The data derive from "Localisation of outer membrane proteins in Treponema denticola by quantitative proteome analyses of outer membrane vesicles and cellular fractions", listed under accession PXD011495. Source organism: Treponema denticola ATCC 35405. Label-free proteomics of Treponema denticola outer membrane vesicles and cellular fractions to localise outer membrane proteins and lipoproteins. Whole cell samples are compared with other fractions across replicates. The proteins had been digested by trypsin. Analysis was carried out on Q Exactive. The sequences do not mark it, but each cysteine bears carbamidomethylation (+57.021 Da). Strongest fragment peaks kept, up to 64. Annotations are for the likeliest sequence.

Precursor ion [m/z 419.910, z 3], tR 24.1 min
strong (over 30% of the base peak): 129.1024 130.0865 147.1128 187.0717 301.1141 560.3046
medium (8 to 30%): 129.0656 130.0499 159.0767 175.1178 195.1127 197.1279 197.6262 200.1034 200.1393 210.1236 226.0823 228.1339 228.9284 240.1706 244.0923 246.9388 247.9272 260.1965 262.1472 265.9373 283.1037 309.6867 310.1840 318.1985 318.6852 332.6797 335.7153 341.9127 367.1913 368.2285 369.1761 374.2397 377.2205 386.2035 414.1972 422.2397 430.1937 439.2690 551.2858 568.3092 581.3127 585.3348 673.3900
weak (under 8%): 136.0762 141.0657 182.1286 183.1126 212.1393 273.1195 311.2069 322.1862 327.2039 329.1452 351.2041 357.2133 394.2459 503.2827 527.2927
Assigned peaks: y1+ +K 147.1128, y2+ +I 260.1965, y3+ +N 374.2397, y4+ +E 503.2827, y5+ +G 560.3046, y6+ +L 673.3900, b2++ +KK 129.1024, b5+ +AQE 585.3348, y1-NH3+ 130.0865, y3-NH3+ 357.2133, b2-NH3+ 240.1706, b3-NH3+ 311.2069, b4-NH3+ 439.2690, b5-NH3+ 568.3092, int. GEN-H2O 283.1037, int. GEN 301.1141, int. AQE 329.1452, int. LGEN 414.1972
Suggested sequence: KKAQELGENIK (0.99)
Chemical formula: C54H96N16O18
Theoretical neutral mass: 1256.7089 Da
Bond coverage: 7 of 10